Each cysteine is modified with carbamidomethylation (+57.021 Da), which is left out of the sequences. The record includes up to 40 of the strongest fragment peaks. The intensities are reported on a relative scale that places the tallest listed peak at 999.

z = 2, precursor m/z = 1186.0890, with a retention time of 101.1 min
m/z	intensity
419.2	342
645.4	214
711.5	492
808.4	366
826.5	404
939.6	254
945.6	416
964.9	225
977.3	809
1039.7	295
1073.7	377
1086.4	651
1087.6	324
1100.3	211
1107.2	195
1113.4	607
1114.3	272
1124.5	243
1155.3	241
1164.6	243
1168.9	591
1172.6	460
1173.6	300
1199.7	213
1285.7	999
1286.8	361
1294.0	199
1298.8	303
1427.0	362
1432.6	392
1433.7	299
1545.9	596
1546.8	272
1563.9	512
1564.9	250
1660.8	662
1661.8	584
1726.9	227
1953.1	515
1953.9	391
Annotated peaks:
419.2,b4
645.4,b6
711.5,y6
808.4,b7
826.5,y7
939.6,y8
945.6,b8
977.3,y16++
1039.7,b18++
1073.7,b9
1086.4,y9
1087.6,y9 isotope
1113.4,b19++
1172.6,b10
1173.6,b10 isotope
1199.7,y10
1285.7,b11
1286.8,b11 isotope
1298.8,y11
1427.0,y12
1432.6,b12
1433.7,b12 isotope
1545.9,b13
1546.8,b13 isotope
1563.9,y13
1564.9,y13 isotope
1660.8,b14
1661.8,b14 isotope
1726.9,y14
1953.1,y16
1953.9,y16 isotope
Candidates, best first:
* (-17.03)-QGIHPEYHQVIFLDTTTNFK, 99%
Modifications: cyclisation to pyroglutamate on the N-terminus; Elemental formula: C110H159N27O32; Error: -0.4 ppm; Backbone bonds with an ion: 12 of 19; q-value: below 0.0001; Source protein: Large ribosomal subunit protein bL31B (rpmE2, A6QIW4); Residues: 3-22; Measured neutral mass: 2370.163 Da; Order not shown by the fragments: Q1-H4, P5-E6, T15-N18

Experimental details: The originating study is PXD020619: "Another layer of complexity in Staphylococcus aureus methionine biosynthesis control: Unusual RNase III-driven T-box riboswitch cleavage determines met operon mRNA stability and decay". The sample material stems from Staphylococcus aureus subsp. aureus str. Newman. Glass-bead lysis, TCEP reduction, iodoacetamide alkylation, tryptic in-solution digest, C18 ZipTip desalting; nanoLC (20 cm C18, 180 min acetonitrile gradient) on Orbitrap Elite/Velos Pro, full scan at 60,000 resolution, top-20 CID MS/MS in ion trap. Enzymatic digestion was performed using trypsin. Fragmentation was done with CID. Low-resolution MS/MS; allow 0.5 m/z on fragment masses.